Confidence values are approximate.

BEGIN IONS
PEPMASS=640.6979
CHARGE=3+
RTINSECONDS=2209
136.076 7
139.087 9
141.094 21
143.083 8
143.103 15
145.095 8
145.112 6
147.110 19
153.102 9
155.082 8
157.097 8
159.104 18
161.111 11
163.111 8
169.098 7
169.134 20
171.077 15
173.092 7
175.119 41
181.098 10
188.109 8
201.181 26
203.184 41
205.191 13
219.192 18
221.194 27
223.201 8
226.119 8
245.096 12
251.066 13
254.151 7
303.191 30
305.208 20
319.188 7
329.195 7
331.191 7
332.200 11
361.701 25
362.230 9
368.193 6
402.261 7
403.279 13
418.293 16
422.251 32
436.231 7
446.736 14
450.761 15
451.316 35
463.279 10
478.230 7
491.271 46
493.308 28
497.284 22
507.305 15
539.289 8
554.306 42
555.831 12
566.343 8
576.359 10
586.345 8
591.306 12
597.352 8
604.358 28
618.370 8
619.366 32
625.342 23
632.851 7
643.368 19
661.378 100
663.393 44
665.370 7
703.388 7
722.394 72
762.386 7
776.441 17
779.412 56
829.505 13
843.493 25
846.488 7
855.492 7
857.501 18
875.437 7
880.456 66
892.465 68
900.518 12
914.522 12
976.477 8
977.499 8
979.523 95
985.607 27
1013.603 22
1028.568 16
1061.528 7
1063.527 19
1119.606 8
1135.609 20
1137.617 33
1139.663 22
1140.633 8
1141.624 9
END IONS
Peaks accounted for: y1 +K(itraq8) 451.316, y2 +D 566.343, y3 +P 663.393, y3²⁺ 332.200, y7²⁺ 539.289, b1 +(itraq8)-L 418.293, b5 843.493, b5²⁺ 422.251, b6 +G 900.518, b6²⁺ 450.761, b7 +I 1013.603, b7²⁺ 507.305, b8²⁺ +P 555.831, a7 985.607, precursor-CH4SO³⁺ 619.366
Sequences that fit:
#1 (itraq8)-LGRPDGIPM(ox)PDK(itraq8)	80%
Measured neutral mass: 1919.072 Da

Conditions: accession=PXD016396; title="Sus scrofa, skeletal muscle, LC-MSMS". Taxon: Sus scrofa domesticus. Sample conditions: run type: fraction series; strain: Duroc x Landrace x Large White crossbred; material: longissimus dorsi skeletal muscle; multiplexed diets: control (1.31% lysine), lysine deficiency (0.83% lysine), lysine rescue, pooled reference; fraction: 14. Proteins were digested with trypsin. These are HCD spectra acquired on Orbitrap Fusion.